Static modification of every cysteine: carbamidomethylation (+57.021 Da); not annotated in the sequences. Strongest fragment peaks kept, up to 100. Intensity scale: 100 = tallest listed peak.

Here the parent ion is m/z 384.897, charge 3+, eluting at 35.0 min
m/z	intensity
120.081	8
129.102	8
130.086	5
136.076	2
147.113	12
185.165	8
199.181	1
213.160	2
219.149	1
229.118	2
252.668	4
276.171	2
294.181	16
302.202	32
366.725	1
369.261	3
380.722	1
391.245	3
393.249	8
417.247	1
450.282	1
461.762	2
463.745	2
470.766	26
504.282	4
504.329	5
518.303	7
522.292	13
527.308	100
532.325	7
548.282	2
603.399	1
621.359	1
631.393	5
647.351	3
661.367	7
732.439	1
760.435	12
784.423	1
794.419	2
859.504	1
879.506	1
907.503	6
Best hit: VLRYVEVFK - 99%
Modified residues: none; Theoretical neutral mass: 1151.6703 Da; Share of listed intensity explained: 80%; Order not fixed by the main ion series: none
Peak assignments: {"y1": 147.113, "y2": 294.181, "y3": 393.249, "y4": 522.292, "y5": 621.359, "y6": 784.423, "y7++": 470.766, "y8++": 527.308, "b2": 213.160, "b3": 369.261, "b4": 532.325, "b5": 631.393, "b6": 760.435, "b6++": 380.722, "b7": 859.504, "y1-H2O": 129.102, "y1-NH3": 130.086, "y2-H2O": 276.171, "y4-H2O": 504.282, "y7-H2O++": 461.762, "y8-H2O++": 518.303, "a2": 185.165, "a4": 504.329, "a5": 603.399, "a6": 732.439, "internal-VE": 229.118, "internal-RYVE": 548.282, "immonium F": 120.081, "immonium Y": 136.076}

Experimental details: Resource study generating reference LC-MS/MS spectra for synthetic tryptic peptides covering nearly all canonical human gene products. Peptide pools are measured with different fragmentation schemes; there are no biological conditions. MS2 fragmentation method: HCD. The sample consists of synthetic peptides.